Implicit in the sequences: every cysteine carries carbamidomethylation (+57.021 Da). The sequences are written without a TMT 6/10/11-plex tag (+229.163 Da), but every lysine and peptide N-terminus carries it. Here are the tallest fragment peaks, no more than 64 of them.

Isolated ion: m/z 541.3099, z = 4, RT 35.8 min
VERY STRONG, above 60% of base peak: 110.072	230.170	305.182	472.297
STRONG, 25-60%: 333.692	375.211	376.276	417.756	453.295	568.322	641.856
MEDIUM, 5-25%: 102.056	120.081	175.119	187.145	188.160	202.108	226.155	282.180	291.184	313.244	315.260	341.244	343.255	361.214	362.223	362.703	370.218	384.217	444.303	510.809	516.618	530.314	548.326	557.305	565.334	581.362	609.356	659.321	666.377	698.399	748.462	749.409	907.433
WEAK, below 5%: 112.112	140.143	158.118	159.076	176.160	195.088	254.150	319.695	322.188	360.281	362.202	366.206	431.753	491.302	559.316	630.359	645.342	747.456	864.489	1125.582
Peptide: LEHGTLFDDKGDK (prob. 99%)
Mods: only the fixed ones
Calculated monoisotopic mass: 2161.1988 Da
Precursor error: +5.4 ppm
Matched intensity: 76%
Backbone bonds with an ion: 12 of 12
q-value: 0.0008
Peak annotations: Imm-H (110.07); b(2) (472.30); cleaved tag (230.17); b(3)++ (305.18); y(1) (376.28); b(5)-H2O++ (375.21); y(4)++ (453.30); b(4)++ (333.69); y(7)++ (641.86); y(6)++ (568.32); b(1) (343.26); b(5)++ (384.22); y(5)++ (510.81); Imm-F (120.08); b(3) (609.36); y(3) (548.33); a(2) (444.30); y(8)++ (698.40); a(1) (315.26); Imm-E (102.06); a(3) (581.36); b(4) (666.38); y(3)-H2O (530.31); b(5)-H2O (749.41); internal-HG (195.09); internal-GT (159.08); internal-DDKG (645.34); b(6)-H2O++ (431.75); y(6)-H2O++ (559.32); y(2) (491.30)

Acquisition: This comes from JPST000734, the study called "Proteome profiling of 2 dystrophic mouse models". The sample is from Mus musculus. Conditions of this sample: strain: C57BL/6 background; material: tibialis anterior muscle; health: mixed: healthy and Duchenne muscular dystrophy models; time: 16 weeks of age; multiplexed genotypes: wild type, mdx, mdx52 (3 mice each); fraction: IEF fraction 61. The digesting enzyme was trypsin. Recorded with HCD fragmentation (instrument: Q Exactive).